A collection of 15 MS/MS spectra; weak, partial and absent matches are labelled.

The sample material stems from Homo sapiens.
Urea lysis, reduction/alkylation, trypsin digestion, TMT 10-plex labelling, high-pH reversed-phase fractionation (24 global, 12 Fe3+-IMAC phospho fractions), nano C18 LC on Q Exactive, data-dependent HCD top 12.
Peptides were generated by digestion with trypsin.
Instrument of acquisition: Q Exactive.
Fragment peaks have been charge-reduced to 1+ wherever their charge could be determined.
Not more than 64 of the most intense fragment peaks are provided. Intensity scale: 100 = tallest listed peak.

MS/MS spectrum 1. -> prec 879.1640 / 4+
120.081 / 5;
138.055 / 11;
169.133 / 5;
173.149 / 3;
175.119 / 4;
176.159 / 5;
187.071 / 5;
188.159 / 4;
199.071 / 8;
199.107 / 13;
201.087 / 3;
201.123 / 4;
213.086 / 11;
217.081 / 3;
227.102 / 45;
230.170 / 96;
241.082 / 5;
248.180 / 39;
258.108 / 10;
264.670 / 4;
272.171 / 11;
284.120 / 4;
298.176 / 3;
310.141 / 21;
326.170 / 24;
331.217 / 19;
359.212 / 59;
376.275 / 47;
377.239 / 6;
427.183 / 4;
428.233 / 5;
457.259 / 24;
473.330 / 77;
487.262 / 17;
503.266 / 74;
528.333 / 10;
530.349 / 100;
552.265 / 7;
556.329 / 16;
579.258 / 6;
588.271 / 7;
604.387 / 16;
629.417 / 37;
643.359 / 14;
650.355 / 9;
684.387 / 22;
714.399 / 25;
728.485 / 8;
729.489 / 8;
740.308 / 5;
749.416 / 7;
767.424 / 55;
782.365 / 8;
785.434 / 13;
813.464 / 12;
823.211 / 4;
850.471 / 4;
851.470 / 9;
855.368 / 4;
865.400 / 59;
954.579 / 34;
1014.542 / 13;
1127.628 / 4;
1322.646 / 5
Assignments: 376.275 is y1, 473.330 is y2, 530.349 is y3, 629.417 is y4, 728.485 is y5, 954.579 is y7, 331.217 is b1, 782.365 is b5, 457.259 is b3-H3PO4, 556.329 is b4-H3PO4, 684.387 is b5-H3PO4, 865.400 is b6-H3PO4, 258.108 is int. DAA, 310.141 is int. PPD, 326.170 is int. PDL, 552.265 is int. PPDLE, 230.170 is cleaved tag
Likeliest peptide: [TMT6plex]-TGS[Phospho]VQT[Phospho]PPDLESSEEVDAAEGAPEVVGPK[TMT6plex] (0.60) / [TMT6plex]-TGS[Phospho]VQTPPDLES[Phospho]SEEVDAAEGAPEVVGPK[TMT6plex] (0.15) / [TMT6plex]-TGS[Phospho]VQTPPDLESS[Phospho]EEVDAAEGAPEVVGPK[TMT6plex] (0.15)
Localization is not certain.

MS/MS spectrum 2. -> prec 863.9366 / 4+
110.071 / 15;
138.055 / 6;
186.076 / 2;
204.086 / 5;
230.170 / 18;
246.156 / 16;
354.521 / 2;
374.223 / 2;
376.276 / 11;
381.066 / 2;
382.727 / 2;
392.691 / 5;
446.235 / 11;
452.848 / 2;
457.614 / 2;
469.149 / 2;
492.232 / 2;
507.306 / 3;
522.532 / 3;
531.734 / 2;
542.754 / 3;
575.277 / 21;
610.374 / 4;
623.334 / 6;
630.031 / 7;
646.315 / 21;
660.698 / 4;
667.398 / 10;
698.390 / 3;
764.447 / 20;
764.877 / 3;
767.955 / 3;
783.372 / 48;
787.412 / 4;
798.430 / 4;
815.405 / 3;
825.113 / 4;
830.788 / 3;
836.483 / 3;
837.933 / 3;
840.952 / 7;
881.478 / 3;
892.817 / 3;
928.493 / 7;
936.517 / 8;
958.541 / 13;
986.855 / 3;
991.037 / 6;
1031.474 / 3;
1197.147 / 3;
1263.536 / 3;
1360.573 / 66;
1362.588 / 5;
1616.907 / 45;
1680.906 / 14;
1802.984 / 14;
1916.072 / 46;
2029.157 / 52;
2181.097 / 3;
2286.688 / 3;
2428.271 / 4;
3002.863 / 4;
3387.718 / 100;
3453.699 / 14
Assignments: 246.156 is y2, 446.235 is y4, 575.277 is y5, 646.315 is y6, 783.372 is y7, 1360.573 is y12, 492.232 is b2, 1680.906 is b8, 840.952 is b8++, 660.698 is b10+++, 698.390 is b11+++, 1616.907 is b8-CH4SO, 1802.984 is b9-CH4SO, 1916.072 is b10-CH4SO, 2029.157 is b11-CH4SO, 110.071 is Imm-H, 230.170 is cleaved tag
Likeliest peptide: [TMT6plex]-M[Oxidation]DK[TMT6plex]EETK[TMT6plex]DWILPSDYDHAEAEAR (0.90)
Calculated monoisotopic mass: 3451.7174 Da

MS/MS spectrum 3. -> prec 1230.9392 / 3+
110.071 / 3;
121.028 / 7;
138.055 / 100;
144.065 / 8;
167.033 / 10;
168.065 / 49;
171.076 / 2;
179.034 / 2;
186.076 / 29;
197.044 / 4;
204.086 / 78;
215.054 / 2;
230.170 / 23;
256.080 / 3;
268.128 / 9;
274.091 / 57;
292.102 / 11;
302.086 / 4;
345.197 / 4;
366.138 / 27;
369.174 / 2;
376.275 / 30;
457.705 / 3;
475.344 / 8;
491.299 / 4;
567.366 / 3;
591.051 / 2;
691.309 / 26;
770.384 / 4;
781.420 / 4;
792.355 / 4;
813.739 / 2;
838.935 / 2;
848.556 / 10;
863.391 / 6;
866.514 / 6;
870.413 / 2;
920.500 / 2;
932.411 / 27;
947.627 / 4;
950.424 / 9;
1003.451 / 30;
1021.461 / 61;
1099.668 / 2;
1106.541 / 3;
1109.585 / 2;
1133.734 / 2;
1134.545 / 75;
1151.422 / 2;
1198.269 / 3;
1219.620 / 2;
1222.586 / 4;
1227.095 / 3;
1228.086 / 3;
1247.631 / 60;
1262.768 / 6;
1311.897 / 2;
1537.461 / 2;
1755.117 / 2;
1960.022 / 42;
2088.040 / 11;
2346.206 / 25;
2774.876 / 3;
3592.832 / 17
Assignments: 376.275 is y1, 491.299 is y2, 848.556 is y3, 947.627 is y4, 1133.734 is y6, 567.366 is y6++, 1262.768 is y7, 1222.586 is y18++, 345.197 is b1, 691.309 is b5, 792.355 is b6, 863.391 is b7, 950.424 is b8, 1021.461 is b9, 1134.545 is b10, 1247.631 is b11, 781.420 is y10-H3PO4++, 838.935 is y11-H3PO4++, 1960.022 is y14-H3PO4, 2346.206 is y18-H3PO4, 932.411 is b8-H2O, 1003.451 is b9-H2O, 1198.269 is parent-H3PO4+++, 230.170 is cleaved tag
Likeliest peptide: [TMT6plex]-DSGSDTASAIIPSTTPSVDS[Phospho]DDESVVK[TMT6plex]DK[TMT6plex] (0.98)
Calculated monoisotopic mass: 3689.8017 Da

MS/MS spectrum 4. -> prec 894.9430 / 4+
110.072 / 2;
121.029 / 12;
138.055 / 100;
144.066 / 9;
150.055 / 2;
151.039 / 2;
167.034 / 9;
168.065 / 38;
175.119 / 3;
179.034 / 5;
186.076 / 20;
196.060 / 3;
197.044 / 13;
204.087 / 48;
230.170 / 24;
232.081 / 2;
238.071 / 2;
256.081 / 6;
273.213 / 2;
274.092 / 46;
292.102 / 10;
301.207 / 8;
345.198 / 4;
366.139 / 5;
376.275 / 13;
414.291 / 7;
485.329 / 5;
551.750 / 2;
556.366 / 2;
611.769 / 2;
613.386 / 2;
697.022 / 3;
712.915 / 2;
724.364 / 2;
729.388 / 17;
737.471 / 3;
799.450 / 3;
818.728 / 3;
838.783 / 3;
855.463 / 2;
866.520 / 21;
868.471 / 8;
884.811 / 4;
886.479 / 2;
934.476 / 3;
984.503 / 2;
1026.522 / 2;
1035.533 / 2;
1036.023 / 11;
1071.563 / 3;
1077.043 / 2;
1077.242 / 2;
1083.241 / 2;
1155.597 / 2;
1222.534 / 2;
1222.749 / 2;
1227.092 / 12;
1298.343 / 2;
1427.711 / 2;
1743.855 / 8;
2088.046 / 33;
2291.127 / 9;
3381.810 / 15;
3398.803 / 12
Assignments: 175.119 is y1, 729.388 is y7, 984.503 is y10, 301.207 is b1, 414.291 is b2, 485.329 is b3, 556.366 is b4, 613.386 is b5, 799.450 is b7, 886.479 is b8, 868.471 is b8-H2O, 273.213 is a1, 230.170 is cleaved tag
Likeliest peptide: [TMT6plex]-ALAAGADSPK[TMT6plex]T[Phospho]EEARPS[Phospho]PAPGPGTPTGTPTR (0.30) / [TMT6plex]-ALAAGADS[Phospho]PK[TMT6plex]TEEARPS[Phospho]PAPGPGTPTGTPTR (0.30) / [TMT6plex]-ALAAGADSPK[TMT6plex]TEEARPS[Phospho]PAPGPGT[Phospho]PTGTPTR (0.15)
Localization is not certain.

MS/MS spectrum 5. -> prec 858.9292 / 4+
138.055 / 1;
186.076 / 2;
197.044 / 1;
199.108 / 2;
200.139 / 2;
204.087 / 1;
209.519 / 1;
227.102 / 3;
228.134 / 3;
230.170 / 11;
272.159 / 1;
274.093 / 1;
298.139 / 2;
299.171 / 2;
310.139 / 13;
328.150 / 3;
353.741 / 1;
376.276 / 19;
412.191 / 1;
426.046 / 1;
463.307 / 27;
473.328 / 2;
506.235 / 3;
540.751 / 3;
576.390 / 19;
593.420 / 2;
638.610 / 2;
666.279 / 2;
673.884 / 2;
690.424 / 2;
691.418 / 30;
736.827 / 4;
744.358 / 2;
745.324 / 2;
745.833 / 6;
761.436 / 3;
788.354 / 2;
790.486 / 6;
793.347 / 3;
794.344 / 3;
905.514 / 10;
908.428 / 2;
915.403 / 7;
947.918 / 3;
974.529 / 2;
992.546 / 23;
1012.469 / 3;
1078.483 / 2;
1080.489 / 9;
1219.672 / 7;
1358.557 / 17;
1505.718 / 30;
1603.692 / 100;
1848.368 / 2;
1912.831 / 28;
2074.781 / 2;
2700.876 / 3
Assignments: 376.276 is y1, 463.307 is y2, 576.390 is y3, 691.418 is y4, 790.486 is y5, 905.514 is y6, 992.546 is y7, 1219.672 is y9, 506.235 is b7++, 745.324 is b11++, 1603.692 is b12, 915.403 is b14++, 974.529 is y7-H2O, 1080.489 is b8-H3PO4, 540.751 is b8-H3PO4++, 1358.557 is b10-H2O, 1505.718 is b12-H3PO4, 793.347 is b12-H2O++, 1912.831 is b15-H2O, 199.108 is int. PT, 200.139 is int. LN-CO, 227.102 is int. PE, 228.134 is int. LN, 272.159 is int. TVA, 299.171 is int. AIN, 310.139 is int. PET-H2O, 328.150 is int. PET, 230.170 is cleaved tag
Likeliest peptide: [TMT6plex]-ENQGSHES[Phospho]PTLNPETVAINLSDVDLSK[TMT6plex] (0.90) / [TMT6plex]-ENQGS[Phospho]HESPTLNPETVAINLSDVDLSK[TMT6plex] (0.05)
Localization is not certain.
Calculated monoisotopic mass: 3431.6863 Da

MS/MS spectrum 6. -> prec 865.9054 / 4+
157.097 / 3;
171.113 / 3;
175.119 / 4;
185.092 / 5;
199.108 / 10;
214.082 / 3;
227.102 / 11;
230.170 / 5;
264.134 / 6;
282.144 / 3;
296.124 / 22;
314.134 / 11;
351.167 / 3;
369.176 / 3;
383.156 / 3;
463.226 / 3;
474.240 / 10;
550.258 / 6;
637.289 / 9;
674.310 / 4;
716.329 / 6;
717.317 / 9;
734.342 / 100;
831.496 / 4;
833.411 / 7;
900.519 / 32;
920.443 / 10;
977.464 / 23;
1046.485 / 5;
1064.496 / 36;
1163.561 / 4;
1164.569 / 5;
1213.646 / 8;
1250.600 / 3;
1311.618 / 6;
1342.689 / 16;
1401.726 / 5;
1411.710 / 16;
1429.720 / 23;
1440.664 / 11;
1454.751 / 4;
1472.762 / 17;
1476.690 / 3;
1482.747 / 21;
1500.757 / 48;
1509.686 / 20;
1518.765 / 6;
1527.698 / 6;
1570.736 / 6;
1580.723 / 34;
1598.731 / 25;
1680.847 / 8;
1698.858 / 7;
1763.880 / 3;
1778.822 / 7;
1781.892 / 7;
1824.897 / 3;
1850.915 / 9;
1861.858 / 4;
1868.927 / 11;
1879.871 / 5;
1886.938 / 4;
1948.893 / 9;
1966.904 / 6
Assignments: 175.119 is y1, 463.226 is y5, 550.258 is y6, 637.289 is y7, 734.342 is y8, 833.411 is y9, 920.443 is y10, 977.464 is y11, 1064.496 is y12, 1163.561 is y13, 1250.600 is y14, 1476.690 is y16, 474.240 is b2, 831.496 is b3, 1311.618 is b7, 1440.664 is b8, 1527.698 is b9, 1598.731 is b10, 716.329 is y8-H2O, 717.317 is y8-NH3, 1046.485 is y12-H2O, 900.519 is b4-H3PO4, 1164.569 is b6-H2O, 1213.646 is b7-H3PO4, 1342.689 is b8-H3PO4, 1429.720 is b9-H3PO4, 1509.686 is b9-H2O, 1500.757 is b10-H3PO4, 1580.723 is b10-H2O, 1698.858 is b12-H3PO4, 1778.822 is b12-H2O, 1879.871 is b13-H2O, 1886.938 is b14-H3PO4, 1966.904 is b14-H2O, 1570.736 is a10, 157.097 is int. PS-CO, 171.113 is int. PT-CO, 185.092 is int. PS, 199.108 is int. PT, 227.102 is int. PE, 296.124 is int. PSE-H2O, 314.134 is int. PSE, 230.170 is cleaved tag
Likeliest peptide: [TMT6plex]-EDK[TMT6plex]S[Phospho]PSEESAPTTSPESVSGSVPSSGSSGR (0.95)
Calculated monoisotopic mass: 3459.5932 Da

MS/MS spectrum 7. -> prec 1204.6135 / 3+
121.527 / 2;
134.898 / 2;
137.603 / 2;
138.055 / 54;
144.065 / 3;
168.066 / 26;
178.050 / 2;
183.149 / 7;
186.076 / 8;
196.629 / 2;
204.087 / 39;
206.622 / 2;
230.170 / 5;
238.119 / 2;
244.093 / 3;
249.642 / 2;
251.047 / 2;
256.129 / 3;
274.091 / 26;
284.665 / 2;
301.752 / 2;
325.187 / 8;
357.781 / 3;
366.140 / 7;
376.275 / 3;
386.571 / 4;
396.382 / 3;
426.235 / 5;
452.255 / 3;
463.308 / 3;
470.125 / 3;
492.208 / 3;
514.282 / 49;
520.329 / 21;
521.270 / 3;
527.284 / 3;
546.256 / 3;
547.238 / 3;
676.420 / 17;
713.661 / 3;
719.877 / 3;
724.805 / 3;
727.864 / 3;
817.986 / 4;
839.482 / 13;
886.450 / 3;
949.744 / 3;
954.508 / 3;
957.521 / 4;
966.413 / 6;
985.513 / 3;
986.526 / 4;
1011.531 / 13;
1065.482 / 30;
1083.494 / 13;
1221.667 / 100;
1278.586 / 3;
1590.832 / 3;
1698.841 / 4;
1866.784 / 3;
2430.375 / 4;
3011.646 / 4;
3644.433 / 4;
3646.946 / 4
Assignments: 376.275 is y1, 463.308 is y2, 520.329 is y3, 676.420 is y5, 839.482 is y6, 954.508 is y7, 1011.531 is y8, 1221.667 is y10, 1083.494 is b8, 514.282 is b3-H3PO4, 886.450 is b7-H3PO4, 966.413 is b7-H2O, 985.513 is b8-H3PO4, 1065.482 is b8-H2O, 238.119 is int. PSA-H2O, 244.093 is int. NE, 256.129 is int. PSA, 325.187 is int. PLN, 426.235 is int. TPLN, 527.284 is int. PSAAVT, 546.256 is int. PLGDY, 230.170 is cleaved tag
Likeliest peptide: [TMT6plex]-SNT[Phospho]PTSSVPSAAVTPLNESLQPLGDYGVGSK[TMT6plex] (0.75) / [TMT6plex]-S[Phospho]NTPTSSVPSAAVTPLNESLQPLGDYGVGSK[TMT6plex] (0.05)
Localization is not certain.

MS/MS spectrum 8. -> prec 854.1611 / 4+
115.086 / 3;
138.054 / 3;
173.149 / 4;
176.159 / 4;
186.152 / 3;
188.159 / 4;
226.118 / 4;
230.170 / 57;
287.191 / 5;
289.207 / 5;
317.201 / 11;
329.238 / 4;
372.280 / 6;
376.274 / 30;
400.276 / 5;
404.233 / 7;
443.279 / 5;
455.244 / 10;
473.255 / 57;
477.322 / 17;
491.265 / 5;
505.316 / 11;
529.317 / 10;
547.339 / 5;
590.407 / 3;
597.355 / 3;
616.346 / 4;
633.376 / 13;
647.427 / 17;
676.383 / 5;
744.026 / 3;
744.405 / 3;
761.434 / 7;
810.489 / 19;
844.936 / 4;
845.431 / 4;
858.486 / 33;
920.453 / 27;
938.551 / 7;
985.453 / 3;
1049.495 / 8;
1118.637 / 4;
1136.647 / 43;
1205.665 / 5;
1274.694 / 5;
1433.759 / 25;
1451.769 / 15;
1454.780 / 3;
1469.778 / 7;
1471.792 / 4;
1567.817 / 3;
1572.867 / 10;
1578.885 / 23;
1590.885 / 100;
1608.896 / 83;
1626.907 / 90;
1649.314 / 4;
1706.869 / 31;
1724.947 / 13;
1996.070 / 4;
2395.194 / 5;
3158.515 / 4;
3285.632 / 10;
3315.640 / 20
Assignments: 376.274 is y1, 505.316 is y2, 633.376 is y3, 761.434 is y4, 858.486 is y5, 1724.947 is y13, 1996.070 is y15, 287.191 is b1, 400.276 is b2, 529.317 is b3, 676.383 is b4, 920.453 is b6, 1049.495 is b7, 616.346 is y3-NH3, 744.405 is y4-NH3, 372.280 is a2, 230.170 is cleaved tag
Likeliest peptide: [TMT6plex]-GIEFEDES[Phospho]SDRDARPALETQPQQEK[TMT6plex] (0.45) / [TMT6plex]-GIEFEDESS[Phospho]DRDARPALETQPQQEK[TMT6plex] (0.40) / [TMT6plex]-GIEFEDESSDRDARPALET[Phospho]QPQQEK[TMT6plex] (0.15)
Localization is not certain.

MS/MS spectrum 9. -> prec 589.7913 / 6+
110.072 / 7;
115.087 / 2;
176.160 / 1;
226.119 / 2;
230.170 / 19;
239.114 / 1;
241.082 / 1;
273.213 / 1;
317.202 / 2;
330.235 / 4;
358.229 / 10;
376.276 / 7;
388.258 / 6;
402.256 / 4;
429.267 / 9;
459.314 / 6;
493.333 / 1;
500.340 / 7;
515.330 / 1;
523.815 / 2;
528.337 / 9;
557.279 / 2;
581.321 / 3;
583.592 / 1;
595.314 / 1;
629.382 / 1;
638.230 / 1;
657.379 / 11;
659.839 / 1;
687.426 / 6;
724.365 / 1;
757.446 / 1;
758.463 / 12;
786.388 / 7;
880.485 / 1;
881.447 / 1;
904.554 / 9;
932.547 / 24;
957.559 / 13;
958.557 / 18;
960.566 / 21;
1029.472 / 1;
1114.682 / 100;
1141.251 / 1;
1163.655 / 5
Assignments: 557.279 is y5, 786.388 is y7, 1029.472 is y9, 317.202 is b1, 402.256 is b3++, 932.547 is b4, 595.314 is b6++, 659.839 is b7++, 724.365 is b8++, 904.554 is a4, 110.072 is Imm-H, 230.170 is cleaved tag
Likeliest peptide: [TMT6plex]-SK[TMT6plex]EEPC[Carbamidomethyl]EEGSLPQSLHTHQDTQGTSHR (0.90)
Calculated monoisotopic mass: 3532.7007 Da

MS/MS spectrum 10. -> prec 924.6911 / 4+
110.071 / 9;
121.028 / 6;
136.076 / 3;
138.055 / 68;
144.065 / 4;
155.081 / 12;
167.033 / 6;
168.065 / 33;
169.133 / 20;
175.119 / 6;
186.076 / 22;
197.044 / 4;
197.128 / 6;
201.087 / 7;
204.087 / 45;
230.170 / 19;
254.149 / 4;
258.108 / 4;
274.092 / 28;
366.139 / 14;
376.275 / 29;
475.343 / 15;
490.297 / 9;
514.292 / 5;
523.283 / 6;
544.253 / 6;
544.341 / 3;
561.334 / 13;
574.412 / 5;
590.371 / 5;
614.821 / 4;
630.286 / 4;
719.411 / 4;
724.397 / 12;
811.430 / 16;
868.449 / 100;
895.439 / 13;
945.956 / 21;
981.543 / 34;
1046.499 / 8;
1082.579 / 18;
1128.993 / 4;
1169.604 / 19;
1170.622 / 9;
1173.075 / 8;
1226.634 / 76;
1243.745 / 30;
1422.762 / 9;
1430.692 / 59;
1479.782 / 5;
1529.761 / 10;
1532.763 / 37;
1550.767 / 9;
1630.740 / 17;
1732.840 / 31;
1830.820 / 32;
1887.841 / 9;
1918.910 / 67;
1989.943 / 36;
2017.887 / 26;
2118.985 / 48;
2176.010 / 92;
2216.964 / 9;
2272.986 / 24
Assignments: 175.119 is y1, 490.297 is y4, 561.334 is y5, 724.397 is y6, 811.430 is y7, 868.449 is y8, 981.543 is y9, 1082.579 is y10, 1169.604 is y11, 1226.634 is y12, 1422.762 is y14, 1479.782 is y15, 1630.740 is b13, 544.253 is b13+++, 1830.820 is b15, 1887.841 is b16, 2216.964 is b19, 523.283 is b3-H3PO4, 1532.763 is b13-H3PO4, 1732.840 is b15-H3PO4, 895.439 is b16-H3PO4++, 1918.910 is b17-H3PO4, 1989.943 is b18-H3PO4, 2118.985 is b19-H3PO4, 2176.010 is b20-H3PO4, 1128.993 is b20-NH3++, 155.081 is int. PG, 169.133 is int. PV-CO, 197.128 is int. PV, 201.087 is int. AE, 254.149 is int. GPV, 258.108 is int. AEG, 110.071 is Imm-H, 136.076 is Imm-Y, 230.170 is cleaved tag
Likeliest peptide: [TMT6plex]-S[Phospho]HSLSRPGPTEGDAEGEAEGPVGSTLGSYATLTR (0.55) / [TMT6plex]-SHS[Phospho]LSRPGPTEGDAEGEAEGPVGSTLGSYATLTR (0.30) / [TMT6plex]-SHSLS[Phospho]RPGPTEGDAEGEAEGPVGSTLGSYATLTR (0.10) / [TMT6plex]-SHSLSRPGPT[Phospho]EGDAEGEAEGPVGSTLGSYATLTR (0.05)
Localization is not certain.

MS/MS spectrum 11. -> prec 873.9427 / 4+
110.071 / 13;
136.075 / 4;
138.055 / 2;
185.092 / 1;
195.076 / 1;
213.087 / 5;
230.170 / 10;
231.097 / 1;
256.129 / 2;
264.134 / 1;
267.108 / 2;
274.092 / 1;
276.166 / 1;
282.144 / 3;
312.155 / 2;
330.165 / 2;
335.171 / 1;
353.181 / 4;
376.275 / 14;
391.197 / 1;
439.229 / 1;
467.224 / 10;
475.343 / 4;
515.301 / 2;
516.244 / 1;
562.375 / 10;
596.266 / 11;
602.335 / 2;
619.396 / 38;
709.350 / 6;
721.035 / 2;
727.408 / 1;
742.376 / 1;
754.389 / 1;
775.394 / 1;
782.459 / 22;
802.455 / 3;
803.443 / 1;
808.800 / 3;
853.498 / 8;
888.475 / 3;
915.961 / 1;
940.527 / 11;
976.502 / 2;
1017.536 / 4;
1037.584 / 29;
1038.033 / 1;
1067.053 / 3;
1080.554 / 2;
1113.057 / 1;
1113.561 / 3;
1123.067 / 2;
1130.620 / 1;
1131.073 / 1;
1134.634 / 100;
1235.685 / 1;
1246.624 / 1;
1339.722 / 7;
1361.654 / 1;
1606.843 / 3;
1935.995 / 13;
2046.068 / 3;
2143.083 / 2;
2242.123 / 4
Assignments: 376.275 is y1, 475.343 is y2, 562.375 is y3, 619.396 is y4, 782.459 is y5, 853.498 is y6, 940.527 is y7, 1037.584 is y8, 1134.634 is y9, 1235.685 is y10, 231.097 is b2, 330.165 is b3, 467.224 is b4, 596.266 is b5, 709.350 is b6, 1339.722 is b9, 213.087 is b2-H2O, 312.155 is b3-H2O, 1935.995 is b15-H3PO4, 1080.554 is b17-H3PO4++, 1131.073 is b18-H3PO4++, 439.229 is a4, 185.092 is int. PS, 256.129 is int. PSA, 264.134 is int. PPS-H2O, 267.108 is int. HE, 282.144 is int. PPS, 353.181 is int. PPSA, 516.244 is int. EILC[Carbamidomethyl], 110.071 is Imm-H, 136.075 is Imm-Y, 230.170 is cleaved tag
Likeliest peptide: [Acetyl]-STVHEILC[Carbamidomethyl]K[TMT6plex]LS[Phospho]LEGDHSTPPSAYGSVK[TMT6plex] (0.95)
Calculated monoisotopic mass: 3491.7413 Da

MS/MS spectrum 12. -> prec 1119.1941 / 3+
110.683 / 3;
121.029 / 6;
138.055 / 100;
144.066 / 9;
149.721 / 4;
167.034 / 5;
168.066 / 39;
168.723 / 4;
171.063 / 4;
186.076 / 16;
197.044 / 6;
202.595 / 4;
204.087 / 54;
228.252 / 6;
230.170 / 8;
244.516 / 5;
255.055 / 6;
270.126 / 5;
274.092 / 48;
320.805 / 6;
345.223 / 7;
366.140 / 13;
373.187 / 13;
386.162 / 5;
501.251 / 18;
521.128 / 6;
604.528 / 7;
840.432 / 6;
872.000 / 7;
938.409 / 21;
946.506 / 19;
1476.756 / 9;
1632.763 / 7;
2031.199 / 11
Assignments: 345.223 is y3, 946.506 is y9, 1476.756 is y15, 938.409 is b6, 501.251 is b3-H3PO4, 840.432 is b6-H3PO4, 230.170 is cleaved tag
Likeliest peptide: [TMT6plex]-SDS[Phospho]PEIPFQAAAGPSDGLDASSPGNSFVGLR (0.50) / [TMT6plex]-S[Phospho]DSPEIPFQAAAGPSDGLDASSPGNSFVGLR (0.10)
Localization is not certain.

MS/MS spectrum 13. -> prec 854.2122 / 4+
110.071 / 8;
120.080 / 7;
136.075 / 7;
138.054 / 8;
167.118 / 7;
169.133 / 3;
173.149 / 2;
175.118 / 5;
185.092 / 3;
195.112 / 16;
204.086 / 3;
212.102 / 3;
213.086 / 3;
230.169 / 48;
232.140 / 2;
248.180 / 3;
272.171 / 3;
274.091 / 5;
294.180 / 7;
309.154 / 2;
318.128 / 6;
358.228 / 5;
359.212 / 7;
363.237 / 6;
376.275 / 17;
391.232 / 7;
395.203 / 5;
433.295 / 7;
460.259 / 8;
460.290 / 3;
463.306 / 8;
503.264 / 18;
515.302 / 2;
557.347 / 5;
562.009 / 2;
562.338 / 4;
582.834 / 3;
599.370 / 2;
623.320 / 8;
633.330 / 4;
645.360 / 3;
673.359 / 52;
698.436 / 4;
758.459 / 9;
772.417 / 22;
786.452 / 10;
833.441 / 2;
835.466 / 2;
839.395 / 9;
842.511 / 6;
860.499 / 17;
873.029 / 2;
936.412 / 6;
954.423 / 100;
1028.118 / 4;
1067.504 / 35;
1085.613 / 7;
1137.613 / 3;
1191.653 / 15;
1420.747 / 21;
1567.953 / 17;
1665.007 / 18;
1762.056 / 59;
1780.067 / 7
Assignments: 376.275 is y1, 463.306 is y2, 860.499 is y6, 359.212 is b1, 460.259 is b2, 623.320 is b3, 839.395 is b5, 954.423 is b6, 1067.504 is b7, 1567.953 is y11-H3PO4, 1665.007 is y12-H3PO4, 1762.056 is y13-H3PO4, 1028.118 is y16-H3PO4++, 936.412 is b6-H2O, 167.118 is int. PP-CO, 195.112 is int. PP, 294.180 is int. PPV, 391.232 is int. PPPV, 136.075 is Imm-Y, 230.169 is cleaved tag
Likeliest peptide: [TMT6plex]-ETYTDDLPPPPVPPPAIK[TMT6plex]S[Phospho]PTAQSK[TMT6plex] (0.98)
Calculated monoisotopic mass: 3412.8140 Da

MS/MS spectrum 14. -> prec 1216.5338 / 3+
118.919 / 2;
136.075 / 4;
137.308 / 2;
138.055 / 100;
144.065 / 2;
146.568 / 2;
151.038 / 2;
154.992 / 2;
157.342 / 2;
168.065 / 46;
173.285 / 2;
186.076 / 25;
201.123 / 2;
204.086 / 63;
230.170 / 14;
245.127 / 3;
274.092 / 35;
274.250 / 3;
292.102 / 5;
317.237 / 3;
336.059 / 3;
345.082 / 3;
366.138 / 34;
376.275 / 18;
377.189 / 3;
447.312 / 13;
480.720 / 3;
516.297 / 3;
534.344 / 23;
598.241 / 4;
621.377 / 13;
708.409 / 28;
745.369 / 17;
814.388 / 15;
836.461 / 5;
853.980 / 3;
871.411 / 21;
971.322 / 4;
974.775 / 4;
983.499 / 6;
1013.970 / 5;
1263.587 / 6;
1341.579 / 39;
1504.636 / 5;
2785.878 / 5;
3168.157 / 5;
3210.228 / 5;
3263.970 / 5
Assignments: 376.275 is y1, 447.312 is y2, 534.344 is y3, 621.377 is y4, 708.409 is y5, 836.461 is y6, 983.499 is y7, 516.297 is b4, 745.369 is b7, 814.388 is b8-H3PO4, 871.411 is b9-H3PO4, 1341.579 is b13-H3PO4, 1504.636 is b14-H3PO4, 136.075 is Imm-Y, 230.170 is cleaved tag
Likeliest peptide: [TMT6plex]-GTGAGGDS[Phospho]GPEEDYLSLGAEAC[Carbamidomethyl]NFM[Oxidation]QSSSAK[TMT6plex] (0.90)
Calculated monoisotopic mass: 3646.5846 Da

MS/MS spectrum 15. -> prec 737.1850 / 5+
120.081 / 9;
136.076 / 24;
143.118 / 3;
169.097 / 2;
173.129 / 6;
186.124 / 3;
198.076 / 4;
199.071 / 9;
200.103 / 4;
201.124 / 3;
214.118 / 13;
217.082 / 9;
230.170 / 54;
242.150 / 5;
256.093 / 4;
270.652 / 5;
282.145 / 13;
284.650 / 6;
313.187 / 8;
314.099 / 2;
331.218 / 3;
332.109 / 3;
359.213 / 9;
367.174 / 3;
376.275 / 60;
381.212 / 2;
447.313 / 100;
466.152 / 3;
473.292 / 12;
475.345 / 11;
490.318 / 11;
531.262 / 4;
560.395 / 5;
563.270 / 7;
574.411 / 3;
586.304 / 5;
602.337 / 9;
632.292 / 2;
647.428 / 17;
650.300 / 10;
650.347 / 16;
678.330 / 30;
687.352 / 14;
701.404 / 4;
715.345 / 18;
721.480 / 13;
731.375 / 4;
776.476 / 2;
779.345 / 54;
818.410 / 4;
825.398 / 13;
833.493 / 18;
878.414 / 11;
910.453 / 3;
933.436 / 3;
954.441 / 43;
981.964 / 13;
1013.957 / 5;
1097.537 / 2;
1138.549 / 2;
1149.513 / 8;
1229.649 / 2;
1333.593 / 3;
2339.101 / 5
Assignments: 376.275 is y1, 447.313 is y2, 560.395 is y3, 647.428 is y4, 776.476 is y5, 833.493 is y6, 359.213 is b1, 563.270 is b3, 650.300 is b4, 779.345 is b5, 878.414 is b6, 1013.957 is b14++, 2339.101 is b17, 586.304 is b4-CH4SO, 632.292 is b4-H2O, 715.345 is b5-CH4SO, 331.218 is a1, 173.129 is int. SL-CO, 186.124 is int. VN-CO, 199.071 is int. SE-H2O, 200.103 is int. QA, 201.124 is int. SL, 214.118 is int. VN, 217.082 is int. SE, 242.150 is int. LQ, 313.187 is int. VVN, 314.099 is int. SED-H2O, 332.109 is int. SED, 473.292 is int. K[TMT6plex]D, 602.337 is int. EK[TMT6plex]D, 701.404 is int. EK[TMT6plex]DV, 731.375 is int. EEK[TMT6plex]D, 230.170 is cleaved tag
Likeliest peptide: [TMT6plex]-EM[Oxidation]GSEVSEDSEEK[TMT6plex]DVVNVLQAVGESLAK[TMT6plex] (0.90)
Calculated monoisotopic mass: 3680.8911 Da